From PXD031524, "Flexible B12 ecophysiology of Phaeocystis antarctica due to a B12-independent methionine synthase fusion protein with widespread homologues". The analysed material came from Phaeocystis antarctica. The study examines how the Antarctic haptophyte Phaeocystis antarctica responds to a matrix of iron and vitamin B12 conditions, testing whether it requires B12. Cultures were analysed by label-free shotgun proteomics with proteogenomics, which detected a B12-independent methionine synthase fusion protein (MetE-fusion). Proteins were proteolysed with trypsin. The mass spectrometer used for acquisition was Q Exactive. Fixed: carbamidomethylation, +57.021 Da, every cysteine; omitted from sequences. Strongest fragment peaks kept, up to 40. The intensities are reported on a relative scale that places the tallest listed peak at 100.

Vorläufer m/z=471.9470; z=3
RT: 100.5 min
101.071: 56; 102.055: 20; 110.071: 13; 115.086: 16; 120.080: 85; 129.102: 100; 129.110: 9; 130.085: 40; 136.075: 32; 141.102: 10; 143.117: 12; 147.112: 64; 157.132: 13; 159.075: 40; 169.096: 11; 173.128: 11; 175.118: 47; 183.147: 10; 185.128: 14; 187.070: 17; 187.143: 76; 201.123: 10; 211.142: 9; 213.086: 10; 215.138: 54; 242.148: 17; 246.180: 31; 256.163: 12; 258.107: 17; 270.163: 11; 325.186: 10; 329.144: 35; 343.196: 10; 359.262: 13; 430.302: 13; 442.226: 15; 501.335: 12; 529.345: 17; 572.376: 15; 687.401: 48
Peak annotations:
101.071 → imm. Q
129.102 → y1-H2O
130.085 → y1-NH3
147.112 → y1
187.143 → a2
215.138 → b2
246.180 → y2
256.163 → int(AAL)
258.107 → int(DAA)
325.186 → int(LQT-H2O)
329.144 → int(DAAA)
343.196 → int(LQT)
359.262 → y3
430.302 → y4
501.335 → y5
572.376 → y6
687.401 → y7
Candidate peptides:
#1 TLLQTAVDAAALVK | 0.99
Modifications: none | Mass error: -3.3 ppm | Measured neutral mass: 1412.819 Da | Residues the ladder does not order: T1-L2, L3-V7